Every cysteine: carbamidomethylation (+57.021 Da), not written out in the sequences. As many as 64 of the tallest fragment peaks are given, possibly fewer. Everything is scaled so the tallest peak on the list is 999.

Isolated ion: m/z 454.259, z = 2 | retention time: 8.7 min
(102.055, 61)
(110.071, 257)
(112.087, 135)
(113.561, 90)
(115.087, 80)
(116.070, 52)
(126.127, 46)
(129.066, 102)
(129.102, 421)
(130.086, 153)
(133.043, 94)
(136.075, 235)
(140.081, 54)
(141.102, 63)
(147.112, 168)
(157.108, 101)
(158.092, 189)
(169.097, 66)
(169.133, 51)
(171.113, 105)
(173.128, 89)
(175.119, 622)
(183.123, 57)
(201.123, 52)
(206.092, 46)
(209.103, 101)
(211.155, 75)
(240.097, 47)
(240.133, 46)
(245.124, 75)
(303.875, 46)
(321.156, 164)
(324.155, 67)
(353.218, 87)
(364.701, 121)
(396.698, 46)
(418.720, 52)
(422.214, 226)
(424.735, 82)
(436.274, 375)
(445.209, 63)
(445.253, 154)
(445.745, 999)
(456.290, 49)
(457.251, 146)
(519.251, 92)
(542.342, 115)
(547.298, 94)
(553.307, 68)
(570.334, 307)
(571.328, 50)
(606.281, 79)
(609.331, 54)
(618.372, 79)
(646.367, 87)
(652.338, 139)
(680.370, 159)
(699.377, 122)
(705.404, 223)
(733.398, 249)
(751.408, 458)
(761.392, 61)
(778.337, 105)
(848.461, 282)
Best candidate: RAASAIYR
Confidence in the match: 99%
Mods: none
Monoisotopic mass: 906.5035 Da
Share of listed intensity explained: 47%
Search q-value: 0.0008
Source protein: Isoform 1 of RNA-binding protein Raly (RALY, Q9UKM9-2)
Residues: 103-110
Taxon: Homo sapiens
Measured neutral mass: 906.503 Da
Peak assignments:
| m/z | ion |
|---|---|
| 175.119 | y1 +R |
| 609.331 | y5 |
| 680.370 | y6 +A |
| 751.408 | y7 +A |
| 457.251 | b5 |
| 570.334 | b6 +I |
| 733.398 | b7 +Y |
| 157.108 | y1-H2O |
| 158.092 | y1-NH3 |
| 321.156 | y2-NH3 |
| 553.307 | b6-NH3 |
| 542.342 | a6 |
| 705.404 | a7 |
| 445.253 | parent-H2O^2 |
| 445.745 | parent-NH3^2 |
| 112.087 | immonium R-NH3 |
| 136.075 | immonium Y |

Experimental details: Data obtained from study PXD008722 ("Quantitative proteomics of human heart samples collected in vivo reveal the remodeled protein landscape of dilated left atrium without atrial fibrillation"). The sample originates from Homo sapiens. Sample conditions: material: right atrium biopsy; clinical group: mitral valve regurgitation; fraction: 2. The peptides come from proteins digested with trypsin. Setup: Q Exactive, HCD.